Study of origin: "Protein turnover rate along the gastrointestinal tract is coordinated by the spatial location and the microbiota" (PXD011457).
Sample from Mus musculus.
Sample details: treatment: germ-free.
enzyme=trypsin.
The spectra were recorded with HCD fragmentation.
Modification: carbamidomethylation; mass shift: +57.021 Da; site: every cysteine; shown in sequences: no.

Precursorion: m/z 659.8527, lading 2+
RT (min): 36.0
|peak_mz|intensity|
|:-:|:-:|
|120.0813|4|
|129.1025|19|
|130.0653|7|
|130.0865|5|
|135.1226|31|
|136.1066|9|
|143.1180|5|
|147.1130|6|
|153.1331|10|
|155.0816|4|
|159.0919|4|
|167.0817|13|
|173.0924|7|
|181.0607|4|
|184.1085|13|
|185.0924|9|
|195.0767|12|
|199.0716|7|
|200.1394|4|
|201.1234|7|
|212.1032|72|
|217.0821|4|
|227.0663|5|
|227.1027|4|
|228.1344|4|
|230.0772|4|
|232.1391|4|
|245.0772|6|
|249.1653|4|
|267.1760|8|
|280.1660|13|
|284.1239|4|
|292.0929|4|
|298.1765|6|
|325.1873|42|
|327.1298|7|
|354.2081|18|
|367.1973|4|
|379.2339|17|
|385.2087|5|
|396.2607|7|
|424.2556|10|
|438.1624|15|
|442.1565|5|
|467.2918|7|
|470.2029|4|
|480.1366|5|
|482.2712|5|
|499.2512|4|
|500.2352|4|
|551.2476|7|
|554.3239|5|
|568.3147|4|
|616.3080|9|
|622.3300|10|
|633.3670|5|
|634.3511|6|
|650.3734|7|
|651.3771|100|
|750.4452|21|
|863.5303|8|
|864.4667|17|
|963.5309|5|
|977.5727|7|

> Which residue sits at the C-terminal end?
Residue: lysine (K).

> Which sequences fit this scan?
EDPNLVPSISNK[Label:13C(6)] - 99%

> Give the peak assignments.
* 135.1226 = y_1-18
* 136.1066 = y_1-17
* 153.1331 = y_1
* 217.0821 = a_2
* 227.0663 = b_2-18
* 245.0772 = b_2
* 249.1653 = y_2-18
* 267.1760 = y_2
* 280.1660 = internal PSI-18
* 298.1765 = internal PSI
* 325.1873 = internal PNL
* 327.1298 = internal DPN
* 354.2081 = y_3
* 385.2087 = internal PSIS
* 424.2556 = internal PNLV
* 438.1624 = b_4-18
* 467.2918 = y_4
* 499.2512 = internal PSISN
* 551.2476 = b_5-18
* 554.3239 = y_5
* 633.3670 = y_6-18
* 634.3511 = y_6-17
* 651.3771 = y_6
* 750.4452 = y_7
* 863.5303 = y_8
* 977.5727 = y_9

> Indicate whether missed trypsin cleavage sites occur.
The peptide contains none.

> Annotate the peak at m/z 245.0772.
m/z 245.0772 represents b_2, namely the first 2 residues (ED), charge 1+.